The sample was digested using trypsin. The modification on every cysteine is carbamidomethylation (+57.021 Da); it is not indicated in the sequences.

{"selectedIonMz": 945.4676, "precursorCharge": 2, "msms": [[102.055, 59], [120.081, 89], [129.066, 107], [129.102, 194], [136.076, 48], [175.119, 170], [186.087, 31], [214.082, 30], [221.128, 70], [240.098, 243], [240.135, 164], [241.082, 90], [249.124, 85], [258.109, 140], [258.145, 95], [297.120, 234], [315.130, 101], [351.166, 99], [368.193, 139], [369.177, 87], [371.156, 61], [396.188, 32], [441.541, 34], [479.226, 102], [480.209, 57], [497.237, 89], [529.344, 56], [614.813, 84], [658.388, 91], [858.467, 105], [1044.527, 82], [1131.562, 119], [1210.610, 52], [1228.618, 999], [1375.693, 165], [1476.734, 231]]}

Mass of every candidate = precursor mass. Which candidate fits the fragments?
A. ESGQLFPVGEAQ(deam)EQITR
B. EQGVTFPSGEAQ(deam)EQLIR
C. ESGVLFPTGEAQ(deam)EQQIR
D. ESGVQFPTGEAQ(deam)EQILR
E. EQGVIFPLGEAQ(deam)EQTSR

B; EQGVTFPSGEAQ(deam)EQLIR. The b and y ion matches total 5 for A, 12 for B, 1 for C, 5 for D and 4 for E.

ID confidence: fairly confident, 95%
Peak identities:
102.055: a1
120.081: immonium F
175.119: y1
186.087: int QG
221.128: int TF-CO
240.098: b2-H2O
240.135: int GVT-H2O
241.082: b2-NH3
249.124: int TF
258.109: b2
258.145: int GVT
297.120: b3-H2O
315.130: b3
371.156: int PSGE
396.188: b4-H2O
497.237: b5-H2O
529.344: y4
614.813: y11^2
658.388: y5
858.467: y7
1044.527: y9
1131.562: y10
1210.610: y11-H2O
1228.618: y11
1375.693: y12
1476.734: y13